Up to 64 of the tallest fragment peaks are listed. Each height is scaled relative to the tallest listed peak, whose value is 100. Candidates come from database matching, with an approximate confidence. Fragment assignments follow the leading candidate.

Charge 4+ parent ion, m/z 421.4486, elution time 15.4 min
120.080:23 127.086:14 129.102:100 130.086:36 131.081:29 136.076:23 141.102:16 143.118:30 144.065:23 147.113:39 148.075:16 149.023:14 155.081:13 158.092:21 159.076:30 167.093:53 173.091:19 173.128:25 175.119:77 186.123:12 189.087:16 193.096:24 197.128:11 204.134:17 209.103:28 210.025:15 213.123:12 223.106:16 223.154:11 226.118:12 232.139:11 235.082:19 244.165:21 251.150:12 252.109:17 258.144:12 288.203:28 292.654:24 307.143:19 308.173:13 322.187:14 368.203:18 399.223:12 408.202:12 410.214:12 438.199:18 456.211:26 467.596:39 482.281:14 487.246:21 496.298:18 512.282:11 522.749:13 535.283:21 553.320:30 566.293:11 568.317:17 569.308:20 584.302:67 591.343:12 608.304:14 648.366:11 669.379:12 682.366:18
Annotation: y1 = 175.12, y2 = 288.20, y3 = 482.28, y4 = 553.32, y5 = 682.37, y6++ = 410.21, y10++ = 608.30, y1-NH3 = 158.09, y8-NH3++ = 522.75, a2 = 189.09
Rank 1: DTNHGPQNHEAH[Carbamidomethyl]LR
Probability: 90%
Theoretical neutral mass: 1681.7669 Da
Precursor mass error: -1.0 ppm
Share of listed intensity explained: 17%
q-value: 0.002
Measured neutral mass: 1681.765 Da
Residues whose order the peaks leave open: D1-H4, G5-N8

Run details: Enzyme used for proteolysis: trypsin. The peptide ions were fragmented by HCD.